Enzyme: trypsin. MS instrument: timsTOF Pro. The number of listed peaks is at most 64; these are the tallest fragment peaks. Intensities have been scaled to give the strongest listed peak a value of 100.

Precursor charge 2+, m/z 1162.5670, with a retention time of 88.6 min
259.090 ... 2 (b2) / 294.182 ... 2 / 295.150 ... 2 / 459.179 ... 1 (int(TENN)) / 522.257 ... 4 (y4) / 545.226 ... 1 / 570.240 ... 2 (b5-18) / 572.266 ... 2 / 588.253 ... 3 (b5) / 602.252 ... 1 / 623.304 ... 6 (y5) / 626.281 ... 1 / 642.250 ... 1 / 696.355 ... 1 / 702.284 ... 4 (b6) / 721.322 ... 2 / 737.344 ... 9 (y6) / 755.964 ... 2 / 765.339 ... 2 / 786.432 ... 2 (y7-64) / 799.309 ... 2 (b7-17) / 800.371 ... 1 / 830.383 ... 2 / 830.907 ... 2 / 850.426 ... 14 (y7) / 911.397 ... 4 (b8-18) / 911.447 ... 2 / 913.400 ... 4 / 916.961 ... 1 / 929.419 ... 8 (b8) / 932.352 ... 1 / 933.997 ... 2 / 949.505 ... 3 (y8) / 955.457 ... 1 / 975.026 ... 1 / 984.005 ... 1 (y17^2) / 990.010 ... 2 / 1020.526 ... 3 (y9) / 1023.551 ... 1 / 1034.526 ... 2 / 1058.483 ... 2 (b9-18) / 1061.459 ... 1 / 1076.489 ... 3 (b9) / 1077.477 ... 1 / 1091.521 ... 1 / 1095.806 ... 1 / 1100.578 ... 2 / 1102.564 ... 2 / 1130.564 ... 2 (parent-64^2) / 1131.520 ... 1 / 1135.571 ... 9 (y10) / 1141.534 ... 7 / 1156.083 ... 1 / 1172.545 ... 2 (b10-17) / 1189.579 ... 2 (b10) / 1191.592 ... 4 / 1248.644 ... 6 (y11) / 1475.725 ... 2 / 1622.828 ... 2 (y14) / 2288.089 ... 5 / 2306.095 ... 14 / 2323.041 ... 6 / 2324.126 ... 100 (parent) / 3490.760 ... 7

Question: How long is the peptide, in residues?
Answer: It has 20 residues.

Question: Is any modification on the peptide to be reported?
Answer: Yes, specifically oxidation on M19.

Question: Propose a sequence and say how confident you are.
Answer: EEVTENNLFLDAVLNTEVM[Oxidation]K 99%